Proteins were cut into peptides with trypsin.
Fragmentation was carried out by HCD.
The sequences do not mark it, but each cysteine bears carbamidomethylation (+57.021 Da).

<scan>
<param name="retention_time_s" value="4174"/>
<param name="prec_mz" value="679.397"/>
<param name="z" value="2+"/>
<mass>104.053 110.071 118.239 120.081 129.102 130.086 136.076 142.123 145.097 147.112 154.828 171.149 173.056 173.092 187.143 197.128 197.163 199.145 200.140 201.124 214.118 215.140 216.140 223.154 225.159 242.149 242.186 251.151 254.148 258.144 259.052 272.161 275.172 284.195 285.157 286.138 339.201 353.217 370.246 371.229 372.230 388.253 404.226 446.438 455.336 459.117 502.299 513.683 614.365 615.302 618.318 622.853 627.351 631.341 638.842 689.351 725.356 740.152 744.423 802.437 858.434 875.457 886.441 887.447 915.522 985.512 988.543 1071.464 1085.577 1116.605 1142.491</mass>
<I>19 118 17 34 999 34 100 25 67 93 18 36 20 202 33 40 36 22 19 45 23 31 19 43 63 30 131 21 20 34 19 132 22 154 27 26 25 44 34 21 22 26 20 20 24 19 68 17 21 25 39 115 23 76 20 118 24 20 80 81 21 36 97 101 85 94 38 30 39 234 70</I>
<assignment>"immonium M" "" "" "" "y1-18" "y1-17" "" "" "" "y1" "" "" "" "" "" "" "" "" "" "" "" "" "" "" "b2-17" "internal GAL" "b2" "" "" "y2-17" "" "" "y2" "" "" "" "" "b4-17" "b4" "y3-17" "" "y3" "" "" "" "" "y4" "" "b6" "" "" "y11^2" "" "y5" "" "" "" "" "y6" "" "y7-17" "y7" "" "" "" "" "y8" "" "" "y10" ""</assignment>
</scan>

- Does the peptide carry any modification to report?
  No, nothing to report.

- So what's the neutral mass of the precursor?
  1356.779 Da, the result of (m/z minus 1.00728) times 2.

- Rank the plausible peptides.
  LKGALMLENLQK
Match probability: 0.99
Close rivals: nothing close